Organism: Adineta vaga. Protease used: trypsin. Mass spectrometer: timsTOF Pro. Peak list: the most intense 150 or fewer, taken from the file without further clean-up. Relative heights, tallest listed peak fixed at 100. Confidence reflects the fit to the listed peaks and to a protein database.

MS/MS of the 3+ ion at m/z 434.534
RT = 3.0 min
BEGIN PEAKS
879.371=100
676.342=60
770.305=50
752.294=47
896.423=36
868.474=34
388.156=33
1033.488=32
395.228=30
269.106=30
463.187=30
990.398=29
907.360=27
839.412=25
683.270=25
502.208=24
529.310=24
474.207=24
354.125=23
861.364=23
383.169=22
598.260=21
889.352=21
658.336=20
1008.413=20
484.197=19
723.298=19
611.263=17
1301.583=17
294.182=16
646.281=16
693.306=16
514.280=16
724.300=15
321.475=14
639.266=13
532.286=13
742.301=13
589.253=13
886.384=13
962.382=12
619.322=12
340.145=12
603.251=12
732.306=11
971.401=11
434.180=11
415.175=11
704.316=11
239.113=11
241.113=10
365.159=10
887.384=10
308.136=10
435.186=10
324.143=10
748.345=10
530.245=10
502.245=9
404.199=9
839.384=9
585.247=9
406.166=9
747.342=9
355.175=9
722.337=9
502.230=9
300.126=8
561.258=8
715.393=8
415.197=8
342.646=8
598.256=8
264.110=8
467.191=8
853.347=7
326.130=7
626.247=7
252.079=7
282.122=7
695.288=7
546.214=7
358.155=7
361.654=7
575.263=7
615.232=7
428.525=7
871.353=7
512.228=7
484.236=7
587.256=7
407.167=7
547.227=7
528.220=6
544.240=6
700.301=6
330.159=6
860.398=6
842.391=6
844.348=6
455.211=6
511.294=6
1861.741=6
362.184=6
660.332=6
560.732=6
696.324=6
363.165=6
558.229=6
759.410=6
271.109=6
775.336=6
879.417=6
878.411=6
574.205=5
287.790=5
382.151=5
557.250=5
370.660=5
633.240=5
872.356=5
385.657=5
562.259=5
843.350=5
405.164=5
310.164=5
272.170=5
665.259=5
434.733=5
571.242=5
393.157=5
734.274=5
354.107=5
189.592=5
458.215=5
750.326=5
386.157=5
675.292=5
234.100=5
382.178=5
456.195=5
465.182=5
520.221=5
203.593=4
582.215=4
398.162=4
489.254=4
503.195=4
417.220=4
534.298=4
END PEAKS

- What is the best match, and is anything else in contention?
  HMHGYGSHTFK (confidence 0.99)

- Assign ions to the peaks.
  * 294.182 = y2
* 395.228 = y3
* 532.286 = y4
* 619.322 = y5
* 310.164 = y5^2
* 676.342 = y6
* 839.412 = y7
* 896.423 = y8
* 1033.488 = y9
* 269.106 = b2
* 406.166 = b3
* 463.187 = b4
* 626.247 = b5
* 683.270 = b6
* 770.305 = b7
* 385.657 = b7^2
* 907.360 = b8
* 1008.413 = b9
* 514.280 = y4-H2O
* 658.336 = y6-H2O
* 330.159 = y6-NH3^2
* 878.411 = y8-H2O
* 388.156 = b3-H2O
* 665.259 = b6-H2O
* 752.294 = b7-H2O
* 889.352 = b8-H2O
* 990.398 = b9-H2O
* 241.113 = a2
* 598.256 = a5
* 879.371 = a8
* 428.525 = precursor-H2O^3
* 1301.583 = precursor
* 239.113 = internal HT
* 326.130 = internal MHG
* 383.169 = internal GSHT
* 415.175 = internal HGYG
* 386.157 = b7^2 isotope
* 879.417 = y8-H2O isotope

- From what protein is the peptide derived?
  Catalase (EDS130_LOCUS14906, A0A814GUE2, Adineta ricciae), residues 226 to 236 (other genes whose proteins hold it: 16).

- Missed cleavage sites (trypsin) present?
  No missed cleavages.